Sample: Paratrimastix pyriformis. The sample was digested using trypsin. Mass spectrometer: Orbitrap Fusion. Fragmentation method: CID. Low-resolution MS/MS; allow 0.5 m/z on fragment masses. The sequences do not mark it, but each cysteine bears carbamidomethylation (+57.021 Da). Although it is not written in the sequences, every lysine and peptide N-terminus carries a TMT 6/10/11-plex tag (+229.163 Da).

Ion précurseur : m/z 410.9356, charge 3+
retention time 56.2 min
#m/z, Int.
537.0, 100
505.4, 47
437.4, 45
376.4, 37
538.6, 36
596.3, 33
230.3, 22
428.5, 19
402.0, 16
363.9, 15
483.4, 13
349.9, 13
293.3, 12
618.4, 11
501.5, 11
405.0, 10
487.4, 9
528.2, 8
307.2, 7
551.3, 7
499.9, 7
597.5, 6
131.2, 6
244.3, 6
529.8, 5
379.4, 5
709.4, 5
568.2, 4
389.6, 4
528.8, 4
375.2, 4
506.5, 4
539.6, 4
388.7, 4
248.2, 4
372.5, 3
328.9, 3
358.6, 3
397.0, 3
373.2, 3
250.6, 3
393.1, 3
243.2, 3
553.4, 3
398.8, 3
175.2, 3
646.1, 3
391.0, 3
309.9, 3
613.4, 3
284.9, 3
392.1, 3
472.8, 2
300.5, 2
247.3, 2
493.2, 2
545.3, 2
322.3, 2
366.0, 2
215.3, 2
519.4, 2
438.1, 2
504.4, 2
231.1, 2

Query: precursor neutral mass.
Applying (m/z − 1.00728) × 3 yields 1229.785 Da.

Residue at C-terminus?
The residue is lysine (K).

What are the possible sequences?
RGGLLEK (prob. 0.90)

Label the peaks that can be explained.
363.9 [b5++], 376.4 [y1], 405.0 [precursor-H2O+++], 428.5 [b6++], 483.4 [b3-NH3], 487.4 [y2-H2O], 505.4 [y2], 506.5 [y2 isotope], 613.4 [b4], 618.4 [y3]

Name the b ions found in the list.
b4, b5 and b6.